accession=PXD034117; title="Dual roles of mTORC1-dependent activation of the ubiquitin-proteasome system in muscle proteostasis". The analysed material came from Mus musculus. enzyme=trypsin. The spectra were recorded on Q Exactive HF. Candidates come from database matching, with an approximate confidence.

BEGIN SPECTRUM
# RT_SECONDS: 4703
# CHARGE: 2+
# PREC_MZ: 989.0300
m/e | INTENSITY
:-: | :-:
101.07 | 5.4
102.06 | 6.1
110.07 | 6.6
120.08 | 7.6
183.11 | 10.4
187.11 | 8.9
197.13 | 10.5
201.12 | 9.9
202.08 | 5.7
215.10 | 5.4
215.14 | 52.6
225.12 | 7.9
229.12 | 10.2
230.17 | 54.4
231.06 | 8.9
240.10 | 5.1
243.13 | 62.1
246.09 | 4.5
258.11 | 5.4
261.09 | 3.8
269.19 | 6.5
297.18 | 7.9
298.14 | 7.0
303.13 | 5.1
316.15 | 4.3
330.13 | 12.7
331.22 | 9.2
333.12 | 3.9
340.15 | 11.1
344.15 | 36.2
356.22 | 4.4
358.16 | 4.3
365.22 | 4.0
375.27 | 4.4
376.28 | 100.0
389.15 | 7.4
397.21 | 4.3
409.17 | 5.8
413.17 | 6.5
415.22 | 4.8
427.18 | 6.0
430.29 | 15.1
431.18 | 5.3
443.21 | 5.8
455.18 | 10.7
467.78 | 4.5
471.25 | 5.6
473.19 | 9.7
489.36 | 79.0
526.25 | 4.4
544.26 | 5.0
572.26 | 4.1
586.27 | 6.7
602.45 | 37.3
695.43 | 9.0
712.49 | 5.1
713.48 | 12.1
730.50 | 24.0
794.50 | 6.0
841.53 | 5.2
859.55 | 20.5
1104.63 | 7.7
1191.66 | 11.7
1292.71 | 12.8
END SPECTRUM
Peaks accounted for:
| m/z | ion |
|---|---|
| 376.28 | y(1) |
| 489.36 | y(2) |
| 602.45 | y(3) |
| 730.50 | y(4) |
| 859.55 | y(5) |
| 1104.63 | y(7) |
| 1191.66 | y(8) |
| 1292.71 | y(9) |
| 243.13 | b(2) |
| 356.22 | b(3) |
| 471.25 | b(4) |
| 586.27 | b(5) |
| 712.49 | y(4)-H2O |
| 713.48 | y(4)-NH3 |
| 841.53 | y(5)-H2O |
| 225.12 | b(2)-H2O |
| 215.14 | a(2) |
| 183.11 | VT-H2O internal |
| 187.11 | DV-CO internal |
| 201.12 | VT internal |
| 202.08 | SN internal |
| 215.10 | DV internal |
| 229.12 | LD internal |
| 231.06 | DD internal |
| 240.10 | EQ-H2O internal |
| 246.09 | NM internal |
| 258.11 | EQ internal |
| 261.09 | ME internal |
| 298.14 | DVT-H2O internal |
| 303.13 | TSN internal |
| 316.15 | DVT internal |
| 330.13 | DDV internal |
| 333.12 | SNM internal |
| 340.15 | ELD-H2O internal |
| 344.15 | LDD internal |
| 358.16 | ELD internal |
| 389.15 | MEQ internal |
| 431.18 | DDVT internal |
| 443.21 | LDDV internal |
| 473.19 | ELDD internal |
| 101.07 | immonium Q |
| 102.06 | immonium E |
| 230.17 | cleaved tag |
Ranking:
* LELDDVTSNMEQIIK(tmt) (confidence 0.99)
PTMs: a TMT 6/10/11-plex tag on K15
Elemental formula: C82[13C]4H146N19[15N]O30S
Monoisotopic mass: 1976.0339 Da
Error: +5.8 ppm
Intensity explained: 83%
Bond coverage: 12 of 14